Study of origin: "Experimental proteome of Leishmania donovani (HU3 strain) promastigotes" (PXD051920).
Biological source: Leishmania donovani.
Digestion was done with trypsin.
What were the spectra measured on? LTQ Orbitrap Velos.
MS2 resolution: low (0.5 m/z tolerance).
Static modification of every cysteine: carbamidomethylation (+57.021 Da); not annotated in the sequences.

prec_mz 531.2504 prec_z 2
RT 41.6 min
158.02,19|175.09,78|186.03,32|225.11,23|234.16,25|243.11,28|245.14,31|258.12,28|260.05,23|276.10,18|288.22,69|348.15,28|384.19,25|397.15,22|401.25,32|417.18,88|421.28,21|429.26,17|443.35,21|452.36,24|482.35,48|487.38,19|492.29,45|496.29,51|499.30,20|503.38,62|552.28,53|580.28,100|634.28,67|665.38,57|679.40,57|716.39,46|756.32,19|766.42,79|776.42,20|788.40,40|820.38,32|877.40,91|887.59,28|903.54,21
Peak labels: y1 (175.09); y3 (421.28); y4 (552.28); y5 (665.38); y6 (766.42); y7 (903.54); y7^2 (452.36); b4 (397.15); y7-H2O^2 (443.35); b5-H2O (492.29)
Call: GTHTLMMDR - confident
Modified residues: none
Elemental formula: C42H72N14O14S2
Monoisotopic mass: 1060.4794 Da
Precursor mass error: +6.5 ppm
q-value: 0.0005
Species: Leishmania donovani
Measured neutral mass: 1060.486 Da